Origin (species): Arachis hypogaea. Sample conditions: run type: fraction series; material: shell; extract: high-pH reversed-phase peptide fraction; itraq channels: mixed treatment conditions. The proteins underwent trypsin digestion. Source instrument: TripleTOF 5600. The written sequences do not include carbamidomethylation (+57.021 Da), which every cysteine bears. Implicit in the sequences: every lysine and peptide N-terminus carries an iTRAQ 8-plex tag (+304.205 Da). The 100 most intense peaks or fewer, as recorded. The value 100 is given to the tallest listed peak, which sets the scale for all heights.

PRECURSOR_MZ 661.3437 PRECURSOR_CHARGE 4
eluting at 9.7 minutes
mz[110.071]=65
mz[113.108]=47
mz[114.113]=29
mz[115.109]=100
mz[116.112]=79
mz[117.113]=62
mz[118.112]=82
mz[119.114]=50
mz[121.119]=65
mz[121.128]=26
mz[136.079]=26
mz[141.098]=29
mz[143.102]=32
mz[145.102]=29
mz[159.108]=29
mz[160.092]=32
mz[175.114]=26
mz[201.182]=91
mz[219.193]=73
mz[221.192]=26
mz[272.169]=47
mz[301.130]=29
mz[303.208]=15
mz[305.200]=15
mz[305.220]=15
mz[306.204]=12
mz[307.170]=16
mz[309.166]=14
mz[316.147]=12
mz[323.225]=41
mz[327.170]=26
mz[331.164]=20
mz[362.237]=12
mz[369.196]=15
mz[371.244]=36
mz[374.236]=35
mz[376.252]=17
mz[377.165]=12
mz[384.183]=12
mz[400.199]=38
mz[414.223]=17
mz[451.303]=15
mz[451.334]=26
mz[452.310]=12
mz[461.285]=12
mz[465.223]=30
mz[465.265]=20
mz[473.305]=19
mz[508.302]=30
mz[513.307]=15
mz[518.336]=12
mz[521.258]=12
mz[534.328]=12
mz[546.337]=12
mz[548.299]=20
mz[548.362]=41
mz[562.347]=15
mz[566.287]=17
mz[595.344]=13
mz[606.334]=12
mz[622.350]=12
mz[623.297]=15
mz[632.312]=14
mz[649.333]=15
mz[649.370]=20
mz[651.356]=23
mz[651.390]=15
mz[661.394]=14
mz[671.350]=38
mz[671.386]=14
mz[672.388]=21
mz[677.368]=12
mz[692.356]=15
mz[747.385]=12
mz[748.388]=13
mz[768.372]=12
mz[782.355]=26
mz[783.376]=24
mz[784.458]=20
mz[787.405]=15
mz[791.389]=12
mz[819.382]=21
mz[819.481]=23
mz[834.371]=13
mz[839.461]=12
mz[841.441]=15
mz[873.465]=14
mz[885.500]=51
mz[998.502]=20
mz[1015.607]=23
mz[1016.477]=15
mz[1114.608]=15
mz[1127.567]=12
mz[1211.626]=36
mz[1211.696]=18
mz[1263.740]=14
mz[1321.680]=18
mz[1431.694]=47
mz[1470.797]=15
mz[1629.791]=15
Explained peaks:
mz,ion
272.169,y2 +PR
371.244,y3 +V
508.302,y4 +H
671.350,y5 +Y
784.458,y6 +L
885.500,y7 +T
1114.608,y9 +TQ
606.334,y10 2+ +P
566.287,b2 +CT
782.355,b4 +TN[Deamidated]
1431.694,b7 +CGK
1629.791,b9 +PT
649.333,b3-H2O
1127.567,b14-H2O 2+
1321.680,parent 2+
331.164,internal TQT
400.199,internal YHV
110.071,immonium H
113.108,reporter ion
114.113,reporter ion
115.109,reporter ion
116.112,reporter ion
117.113,reporter ion
118.112,reporter ion
119.114,reporter ion
121.119,reporter ion
Candidates, best first:
  CTTN[Deamidated]CGKPTQTLYHVPR (very likely)
  CTTNCGKPTQTLYHVPR selected as M+1 (long shot)
Either deamidation, or the instrument picked a heavier isotope.
PTMs: deamidation on N4; Elemental formula: C99[13C]14H184N32[15N]2O34S2; Share of listed intensity explained: 40%; Protein: Beta-galactosidase (Ahy_B03g068786, A0A445AAT1); Position in protein: 819-835; Organism: Arachis hypogaea; Order taken from the database: C1-T2, T3-N4, C5-K7, P16-R17